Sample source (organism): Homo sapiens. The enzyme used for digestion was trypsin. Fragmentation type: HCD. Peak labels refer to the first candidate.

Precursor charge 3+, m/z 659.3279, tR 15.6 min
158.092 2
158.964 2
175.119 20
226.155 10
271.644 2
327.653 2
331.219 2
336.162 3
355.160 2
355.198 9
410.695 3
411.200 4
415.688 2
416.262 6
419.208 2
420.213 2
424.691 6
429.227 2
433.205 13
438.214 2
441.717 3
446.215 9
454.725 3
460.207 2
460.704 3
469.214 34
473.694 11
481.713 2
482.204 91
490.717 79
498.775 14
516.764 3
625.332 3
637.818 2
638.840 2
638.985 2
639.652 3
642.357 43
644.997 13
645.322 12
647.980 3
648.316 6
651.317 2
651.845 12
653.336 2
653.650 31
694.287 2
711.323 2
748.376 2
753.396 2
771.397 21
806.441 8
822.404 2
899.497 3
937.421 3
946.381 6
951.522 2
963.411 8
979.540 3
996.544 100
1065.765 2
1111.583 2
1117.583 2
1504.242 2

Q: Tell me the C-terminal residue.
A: Arginine, R.

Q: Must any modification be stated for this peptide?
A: Yes. Mods: carbamylation on the N-terminus.

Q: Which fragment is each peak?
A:
y1-NH3 158.092
y1 175.119
internal PK 226.155
b4^2 271.644
b5-NH3^2 327.653
b5^2 336.162
internal PEQ 355.160
internal PKE 355.198
y3 416.262
b7-NH3^2 424.691
b7^2 433.205
b8-H2O^2 481.713
b8-NH3^2 482.204
b8^2 490.717
y8^2 498.775
y5-NH3 625.332
y5 642.357
y11^2 653.336
precursor-NH3^3 653.650
b6-NH3 711.323
y6-H2O 753.396
y6 771.397
y7 899.497
b8-NH3 963.411
y8-NH3 979.540
y8 996.544
y9 1111.583

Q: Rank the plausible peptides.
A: [Carbamyl]-RRGEEGHDPKEPEQLR 0.99

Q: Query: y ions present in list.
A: y1, y3, y5, y6, y7, y8, y9 and y11.

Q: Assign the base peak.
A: That's y8 at m/z 996.544, in other words the last 8 residues (PKEPEQLR), charge 1+.

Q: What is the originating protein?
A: Heterogeneous nuclear ribonucleoprotein A3 (HNRNPA3, P51991), residues 20 to 35.